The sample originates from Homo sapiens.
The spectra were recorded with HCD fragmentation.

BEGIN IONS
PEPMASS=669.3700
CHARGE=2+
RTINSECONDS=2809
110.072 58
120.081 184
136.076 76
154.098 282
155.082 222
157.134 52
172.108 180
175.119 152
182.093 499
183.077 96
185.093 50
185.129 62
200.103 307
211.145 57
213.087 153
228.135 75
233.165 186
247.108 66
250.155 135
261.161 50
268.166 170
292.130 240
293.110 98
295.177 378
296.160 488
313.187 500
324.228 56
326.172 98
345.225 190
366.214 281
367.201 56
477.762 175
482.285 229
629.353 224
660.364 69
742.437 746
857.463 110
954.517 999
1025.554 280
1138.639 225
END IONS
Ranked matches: {"QALAPDLFHGLR": 0.99}
Mass error: +0.2 ppm
Matched intensity: 83%
Backbone bonds with an ion: 9 of 11
From protein: Leucine-rich repeat transmembrane neuronal protein 1 (LRRTM1, Q86UE6)
Protein positions: 150-161
Taxon: Homo sapiens
Neutral mass: 1336.725 Da
Order taken from the database: Q1-A2, G10-L11
Interpreted peaks: 110.07 [imm. H] | 120.08 [imm. F] | 157.13 [internal-AL-CO] | 172.11 [a2] | 175.12 [y1] | 182.09 [b2-H2O] | 183.08 [b2-NH3] | 185.09 [internal-PD-CO] | 185.13 [internal-AL] | 200.10 [b2] | 213.09 [internal-PD] | 233.17 [internal-LF-CO] | 261.16 [internal-LF] | 295.18 [b3-H2O] | 296.16 [b3-NH3] | 313.19 [b3] | 326.17 [internal-PDL] | 345.23 [y3] | 366.21 [b4-H2O] | 367.20 [b4-NH3] | 477.76 [y8^2] | 482.29 [y4] | 629.35 [y5] | 660.36 [parent-H2O^2] | 742.44 [y6] | 857.46 [y7] | 954.52 [y8] | 1025.55 [y9] | 1138.64 [y10]